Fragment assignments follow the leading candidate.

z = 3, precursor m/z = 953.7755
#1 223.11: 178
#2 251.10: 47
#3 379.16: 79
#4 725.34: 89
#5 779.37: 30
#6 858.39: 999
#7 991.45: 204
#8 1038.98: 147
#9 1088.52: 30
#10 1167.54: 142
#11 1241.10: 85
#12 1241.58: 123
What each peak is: 779.37 y6; 991.45 y8; 858.39 y15^2; 1038.98 y18^2; 1088.52 y19^2; 1167.54 y21^2; 1241.10 y22^2; 251.10 b2; 379.16 b3; 1241.58 b11; 223.11 a2
Likeliest peptide: SYQFGTVFVDPPRAGMDPDTC(+57.02)ELTR - fairly confident
Elemental formula: C124H187N33O41S2
Bond coverage: 9 of 24
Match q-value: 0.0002
Protein: tRNA/tmRNA (uracil-C(5))-methyltransferase (trmA, Q88E14)
Taxon: Pseudomonas putida
Neutral mass: 2858.305 Da

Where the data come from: Material from Pseudomonas putida KT2440 was analysed. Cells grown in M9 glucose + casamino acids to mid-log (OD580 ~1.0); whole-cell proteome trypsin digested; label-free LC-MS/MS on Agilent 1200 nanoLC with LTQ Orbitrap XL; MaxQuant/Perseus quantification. Experimental condition: strain: PaW85 (KT2440 isogenic); material: whole cells; genotype: rluA deletion; medium: M9 glucose + casamino acids; time: mid-log phase. Digestion: trypsin. The data come from LTQ Orbitrap XL.